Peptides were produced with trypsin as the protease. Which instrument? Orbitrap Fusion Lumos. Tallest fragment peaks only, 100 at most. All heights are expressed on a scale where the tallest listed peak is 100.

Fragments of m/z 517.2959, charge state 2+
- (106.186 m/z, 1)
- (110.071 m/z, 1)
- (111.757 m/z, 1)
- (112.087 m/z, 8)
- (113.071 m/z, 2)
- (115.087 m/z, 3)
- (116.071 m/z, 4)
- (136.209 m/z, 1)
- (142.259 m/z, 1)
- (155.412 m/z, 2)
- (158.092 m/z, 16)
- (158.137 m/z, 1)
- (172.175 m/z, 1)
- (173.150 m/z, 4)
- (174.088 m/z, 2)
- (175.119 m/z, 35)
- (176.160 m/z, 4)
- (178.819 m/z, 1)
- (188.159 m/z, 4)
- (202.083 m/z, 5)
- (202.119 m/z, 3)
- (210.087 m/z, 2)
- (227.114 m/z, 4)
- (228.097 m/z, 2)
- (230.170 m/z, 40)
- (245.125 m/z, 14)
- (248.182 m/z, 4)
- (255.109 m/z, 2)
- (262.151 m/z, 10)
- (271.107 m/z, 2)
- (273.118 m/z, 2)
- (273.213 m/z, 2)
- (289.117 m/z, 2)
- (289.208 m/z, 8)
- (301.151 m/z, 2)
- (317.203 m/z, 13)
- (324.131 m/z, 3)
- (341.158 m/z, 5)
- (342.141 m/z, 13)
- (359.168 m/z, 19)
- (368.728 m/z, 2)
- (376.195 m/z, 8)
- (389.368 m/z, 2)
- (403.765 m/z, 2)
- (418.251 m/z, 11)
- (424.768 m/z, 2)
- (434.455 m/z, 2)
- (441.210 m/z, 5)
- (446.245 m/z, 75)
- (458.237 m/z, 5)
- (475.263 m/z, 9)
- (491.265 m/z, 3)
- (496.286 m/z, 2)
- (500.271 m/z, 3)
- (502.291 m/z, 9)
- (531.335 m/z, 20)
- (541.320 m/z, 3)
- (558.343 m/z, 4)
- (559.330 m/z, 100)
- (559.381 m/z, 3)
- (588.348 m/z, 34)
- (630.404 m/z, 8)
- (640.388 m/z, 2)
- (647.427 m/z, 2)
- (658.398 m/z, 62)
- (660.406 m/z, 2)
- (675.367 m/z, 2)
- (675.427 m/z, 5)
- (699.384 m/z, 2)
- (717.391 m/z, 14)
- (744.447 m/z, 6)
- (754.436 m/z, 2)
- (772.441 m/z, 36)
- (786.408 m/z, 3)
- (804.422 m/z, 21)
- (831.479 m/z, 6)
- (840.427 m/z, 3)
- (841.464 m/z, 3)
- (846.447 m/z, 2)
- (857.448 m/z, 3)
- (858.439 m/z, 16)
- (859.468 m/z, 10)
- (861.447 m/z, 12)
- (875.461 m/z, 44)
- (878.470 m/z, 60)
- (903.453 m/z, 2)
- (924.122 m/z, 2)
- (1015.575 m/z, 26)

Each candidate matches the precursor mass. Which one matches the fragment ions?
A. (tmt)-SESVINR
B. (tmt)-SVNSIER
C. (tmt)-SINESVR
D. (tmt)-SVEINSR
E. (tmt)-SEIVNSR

It is E, (tmt)-SEIVNSR. Matches among the b and y ions: 6 for A, 4 for B, 4 for C, 8 for D and 12 for E.

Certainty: high
What each peak is:
* 559.33 = b3
* 446.25 = b2
* 658.40 = b4
* 230.17 = intact tag
* 772.44 = b5
* 175.12 = y1
* 588.35 = y5
* 531.34 = a3
* 359.17 = y3-NH3
* 158.09 = y1-NH3
* 717.39 = y6
* 245.13 = y2-NH3
* 317.20 = b1
* 418.25 = a2
* 262.15 = y2
* 859.47 = b6
* 475.26 = y4
* 630.40 = a4
* 289.21 = a1
* 376.20 = y3
* 112.09 = Imm-R-NH3
* 831.48 = a6
* 744.45 = a5
* 202.08 = internal NS
* 458.24 = y4-NH3
* 541.32 = b3-H2O
* 841.46 = b6-H2O
* 699.38 = y6-H2O
* 174.09 = internal NS-CO
* 301.15 = internal VNS
* 640.39 = b4-H2O
* 754.44 = b5-H2O